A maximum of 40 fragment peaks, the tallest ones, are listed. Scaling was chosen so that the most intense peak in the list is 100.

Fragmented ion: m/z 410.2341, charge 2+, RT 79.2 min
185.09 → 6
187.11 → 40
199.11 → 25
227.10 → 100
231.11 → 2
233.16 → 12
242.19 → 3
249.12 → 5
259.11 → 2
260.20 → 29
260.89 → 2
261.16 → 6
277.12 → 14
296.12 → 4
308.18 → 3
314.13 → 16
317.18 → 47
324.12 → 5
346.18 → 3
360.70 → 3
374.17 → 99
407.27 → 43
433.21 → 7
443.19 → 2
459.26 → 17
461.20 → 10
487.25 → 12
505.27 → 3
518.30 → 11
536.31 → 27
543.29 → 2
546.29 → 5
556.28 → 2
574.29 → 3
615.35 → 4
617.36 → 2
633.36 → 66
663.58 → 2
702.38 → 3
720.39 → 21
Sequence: VSPEFLK
Match probability: 99%
Runners-up: -
Cleavages seen: 5 of 6; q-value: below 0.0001; Neutral mass: 818.454 Da
Assigned peaks: int SP (185.09) | b2 (187.11) | int PE-CO (199.11) | int PE (227.10) | int FL-CO (233.16) | y2-H2O (242.19) | int EF-CO (249.12) | int EF-H2O (259.11) | y2 (260.20) | int FL (261.16) | int EF (277.12) | int SPE-H2O (296.12) | y5-H2O++ (308.18) | int SPE (314.13) | y5++ (317.18) | y6++ (360.70) | int PEF (374.17) | y3 (407.27) | int SPEF (461.20) | int PEFL (487.25) | y4-H2O (518.30) | y4 (536.31) | y5-H2O (615.35) | y5 (633.36) | y6-H2O (702.38) | y6 (720.39)

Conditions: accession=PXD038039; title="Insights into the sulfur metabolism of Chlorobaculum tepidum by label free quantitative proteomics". The specimen is from Chlorobaculum tepidum TLS. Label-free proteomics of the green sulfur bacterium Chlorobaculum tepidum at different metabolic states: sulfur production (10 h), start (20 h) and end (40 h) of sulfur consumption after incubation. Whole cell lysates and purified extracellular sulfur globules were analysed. Conditions of this sample: material: whole cell lysate; time: 40 hours post incubation. Digestion of the proteins employed trypsin. Precursors were fragmented using HCD.